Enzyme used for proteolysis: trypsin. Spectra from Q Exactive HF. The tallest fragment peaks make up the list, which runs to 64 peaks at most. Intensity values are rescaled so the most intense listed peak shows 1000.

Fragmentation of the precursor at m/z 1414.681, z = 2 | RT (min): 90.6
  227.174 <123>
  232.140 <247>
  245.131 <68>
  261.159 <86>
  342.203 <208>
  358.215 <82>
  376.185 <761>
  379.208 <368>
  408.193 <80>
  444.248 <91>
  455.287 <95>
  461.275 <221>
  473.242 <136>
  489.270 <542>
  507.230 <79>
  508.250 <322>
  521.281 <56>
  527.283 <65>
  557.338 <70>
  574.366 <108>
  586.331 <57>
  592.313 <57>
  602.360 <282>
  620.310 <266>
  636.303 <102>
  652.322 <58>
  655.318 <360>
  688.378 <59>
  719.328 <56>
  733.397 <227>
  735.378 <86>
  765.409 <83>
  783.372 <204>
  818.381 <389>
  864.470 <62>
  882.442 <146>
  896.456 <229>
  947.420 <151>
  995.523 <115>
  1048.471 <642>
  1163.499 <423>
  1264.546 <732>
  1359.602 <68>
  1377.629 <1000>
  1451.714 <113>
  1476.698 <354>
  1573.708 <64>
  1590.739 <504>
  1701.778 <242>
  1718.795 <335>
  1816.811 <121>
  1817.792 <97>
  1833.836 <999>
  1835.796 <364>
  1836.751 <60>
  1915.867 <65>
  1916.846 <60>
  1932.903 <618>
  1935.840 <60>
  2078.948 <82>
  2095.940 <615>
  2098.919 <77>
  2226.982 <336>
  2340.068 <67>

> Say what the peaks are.
y(2) +GR: 232.14
y(3) +F: 379.21
y(4) +E: 508.25
y(5) +F: 655.32
y(6) +Y: 818.38
y(7) +E: 947.42
y(8) +T: 1048.47
y(9) +D: 1163.50
y(10) +T: 1264.55
y(11) +L: 1377.63
y(12) +V: 1476.70
y(13) +N: 1590.74
y(14) +Q: 1718.80
y(15) +D: 1833.84
y(16) +V: 1932.90
y(17) +Y: 2095.94
y(18) +M: 2226.98
y(19) +L: 2340.07
b(2) +IF: 261.16
b(3) +D: 376.19
b(4) +L: 489.27
b(6) +LM: 733.40
b(7) +Y: 896.46
b(8) +V: 995.52
b(12): 1451.71
y(13)-NH3: 1573.71
y(14)-NH3: 1701.78
y(15)-NH3: 1816.81
y(16)-NH3: 1915.87
a(4): 461.28
internal LL: 227.17
internal LM: 245.13
internal DLL: 342.20
internal LLM: 358.22
internal LMY: 408.19
internal DLLM: 473.24
internal LLMY: 521.28

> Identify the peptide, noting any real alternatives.
1) IFDLLMYVDQNVLTDTEYFEFGR (0.99)

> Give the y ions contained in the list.
y2, y3, y4, y5, y6, y7, y8, y9, y10, y11, y12, y13, y14, y15, y16, y17, y18 and y19.